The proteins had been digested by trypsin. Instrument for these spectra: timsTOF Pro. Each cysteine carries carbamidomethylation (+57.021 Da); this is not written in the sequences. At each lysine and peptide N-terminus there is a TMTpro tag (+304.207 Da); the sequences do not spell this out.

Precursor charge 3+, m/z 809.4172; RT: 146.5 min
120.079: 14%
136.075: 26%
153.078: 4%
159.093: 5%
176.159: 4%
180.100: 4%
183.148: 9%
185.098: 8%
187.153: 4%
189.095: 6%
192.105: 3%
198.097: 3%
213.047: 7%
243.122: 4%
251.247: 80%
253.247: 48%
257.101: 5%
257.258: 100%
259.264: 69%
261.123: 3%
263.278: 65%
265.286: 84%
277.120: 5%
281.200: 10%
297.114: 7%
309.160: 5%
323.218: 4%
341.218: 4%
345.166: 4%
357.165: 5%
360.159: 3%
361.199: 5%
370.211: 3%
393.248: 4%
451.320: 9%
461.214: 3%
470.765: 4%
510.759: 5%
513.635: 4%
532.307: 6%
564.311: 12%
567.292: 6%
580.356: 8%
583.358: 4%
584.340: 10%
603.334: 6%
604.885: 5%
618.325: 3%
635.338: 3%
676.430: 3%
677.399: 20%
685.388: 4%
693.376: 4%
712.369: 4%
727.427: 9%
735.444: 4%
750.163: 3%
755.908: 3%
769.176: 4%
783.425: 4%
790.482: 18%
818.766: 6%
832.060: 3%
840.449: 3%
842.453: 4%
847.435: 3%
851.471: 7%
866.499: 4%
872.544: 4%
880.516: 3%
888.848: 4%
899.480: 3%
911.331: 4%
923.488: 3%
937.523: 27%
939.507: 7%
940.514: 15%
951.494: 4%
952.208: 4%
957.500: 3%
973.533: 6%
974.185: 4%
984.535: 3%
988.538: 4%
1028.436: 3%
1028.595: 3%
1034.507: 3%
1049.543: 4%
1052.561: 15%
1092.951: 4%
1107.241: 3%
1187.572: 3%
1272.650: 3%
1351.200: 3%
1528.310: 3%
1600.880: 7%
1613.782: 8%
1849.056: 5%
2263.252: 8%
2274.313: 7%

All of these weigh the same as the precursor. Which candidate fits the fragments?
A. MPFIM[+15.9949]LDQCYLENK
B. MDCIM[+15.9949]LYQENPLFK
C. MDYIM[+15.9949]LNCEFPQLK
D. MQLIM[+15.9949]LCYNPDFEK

Choice D, MQLIM[+15.9949]LCYNPDFEK.

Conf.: 0.99
Peak assignments: 451.320 [y1] | 580.356 [y2] | 727.427 [y3] | 842.453 [y4] | 939.507 [y5] | 564.311 [b2] | 677.399 [b3] | 790.482 [b4] | 937.523 [b5] | 120.079 [Imm-F] | 136.075 [Imm-Y]